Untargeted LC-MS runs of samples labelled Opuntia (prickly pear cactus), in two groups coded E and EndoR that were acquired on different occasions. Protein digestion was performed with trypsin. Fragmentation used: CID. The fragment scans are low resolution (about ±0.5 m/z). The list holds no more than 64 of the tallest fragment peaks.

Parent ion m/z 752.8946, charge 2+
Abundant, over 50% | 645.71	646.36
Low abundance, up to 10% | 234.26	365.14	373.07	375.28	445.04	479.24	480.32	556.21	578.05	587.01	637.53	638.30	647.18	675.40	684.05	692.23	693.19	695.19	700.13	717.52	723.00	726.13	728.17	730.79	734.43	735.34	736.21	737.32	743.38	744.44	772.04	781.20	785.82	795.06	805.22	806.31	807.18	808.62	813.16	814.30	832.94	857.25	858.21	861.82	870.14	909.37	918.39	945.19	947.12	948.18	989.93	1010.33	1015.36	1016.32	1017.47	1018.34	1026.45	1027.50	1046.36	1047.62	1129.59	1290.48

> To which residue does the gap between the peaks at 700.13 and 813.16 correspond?
A residue mass of 113.08, that of leucine or isoleucine (L/I), matches the observed gap of 113.03.

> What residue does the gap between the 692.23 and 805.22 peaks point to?
The spacing comes out at 112.99. That corresponds to leucine or isoleucine (L/I), residue mass 113.08.

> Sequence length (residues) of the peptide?
The peptide is 13 residues long.

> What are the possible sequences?
DVPFQLINVNMSK - very high

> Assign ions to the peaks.
y4	479.24
y4 isotope	480.32
y11^2+	645.71
y6	692.23
y6 isotope	693.19
y12^2+	695.19
b6	700.13
y7	805.22
y7 isotope	806.31
b7	813.16
b7 isotope	814.30
y8	918.39
b9	1026.45
b9 isotope	1027.50
y11	1290.48